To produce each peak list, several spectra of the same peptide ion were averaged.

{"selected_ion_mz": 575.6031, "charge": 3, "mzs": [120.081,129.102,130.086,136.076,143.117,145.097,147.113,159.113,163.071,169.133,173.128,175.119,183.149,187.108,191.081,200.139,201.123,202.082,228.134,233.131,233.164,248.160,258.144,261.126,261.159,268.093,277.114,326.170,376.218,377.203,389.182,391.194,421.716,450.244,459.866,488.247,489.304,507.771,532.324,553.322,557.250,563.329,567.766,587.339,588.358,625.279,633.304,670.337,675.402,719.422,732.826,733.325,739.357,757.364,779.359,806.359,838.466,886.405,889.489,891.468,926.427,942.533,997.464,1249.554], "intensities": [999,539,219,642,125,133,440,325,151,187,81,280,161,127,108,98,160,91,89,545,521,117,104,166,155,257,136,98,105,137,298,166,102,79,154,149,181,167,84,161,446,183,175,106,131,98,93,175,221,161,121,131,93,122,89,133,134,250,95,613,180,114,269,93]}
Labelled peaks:
120.081  imm F
129.102  y1-H2O
233.164  a2
147.113  y1
997.464  y8
130.086  y1-NH3
926.427  y7
567.766  y9(2+)
261.159  b2
377.203  y3
806.359  y13(2+)
733.325  y12(2+) iso1
732.826  y12(2+)
258.144  y2-H2O
625.279  y10(2+)
1249.554  y10
779.359  y6
Best hit: IFNTN[Deamidated]HAFC[Carbamidomethyl]LETEK
Conf.: 95%
PTMs: deamidation on N5 and carbamidomethylation on C9
Bond coverage: 9 of 13
Order not fixed by the main ion series: N3-T4, C9-E11, T12-E13

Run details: Organism(s): Escherichia coli. Tandem mass spectra were obtained by HCD.